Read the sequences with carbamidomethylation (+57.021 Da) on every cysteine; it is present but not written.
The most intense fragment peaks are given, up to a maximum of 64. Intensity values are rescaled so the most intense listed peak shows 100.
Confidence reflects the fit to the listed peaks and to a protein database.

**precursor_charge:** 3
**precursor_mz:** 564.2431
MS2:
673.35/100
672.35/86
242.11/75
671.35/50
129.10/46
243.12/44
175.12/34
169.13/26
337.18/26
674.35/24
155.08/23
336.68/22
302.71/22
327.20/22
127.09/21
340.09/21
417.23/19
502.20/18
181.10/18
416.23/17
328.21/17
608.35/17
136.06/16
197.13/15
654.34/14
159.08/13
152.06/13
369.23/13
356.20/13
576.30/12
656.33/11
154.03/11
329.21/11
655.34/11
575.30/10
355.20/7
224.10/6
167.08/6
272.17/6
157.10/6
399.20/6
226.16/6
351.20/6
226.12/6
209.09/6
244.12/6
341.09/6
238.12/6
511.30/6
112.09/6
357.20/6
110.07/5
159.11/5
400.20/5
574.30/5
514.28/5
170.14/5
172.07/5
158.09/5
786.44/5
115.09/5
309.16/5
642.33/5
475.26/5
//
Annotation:
129.10	a1
136.06	immonium Y
157.10	y1-H2O
175.12	y1
337.18	y4++
355.20	b4-NH3
417.23	b7-H2O++
502.20	y6++
511.30	b5-NH3
574.30	y3
656.33	y4-NH3
673.35	y4
674.35	y4 isotope
Call: RTGGRCYS[Phospho]VRY[Phospho]R (75%); or RT[Phospho]GGRCYSVRY[Phospho]R (5%); or RT[Phospho]GGRCYS[Phospho]VRYR (5%); or something else (15%)
Localization is not certain.

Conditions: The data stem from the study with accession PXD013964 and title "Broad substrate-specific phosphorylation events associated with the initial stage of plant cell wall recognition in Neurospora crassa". The sample comes from Neurospora crassa. What were the spectra measured on? Q Exactive. Fragments were measured at unit resolution, so match them within 0.5 m/z.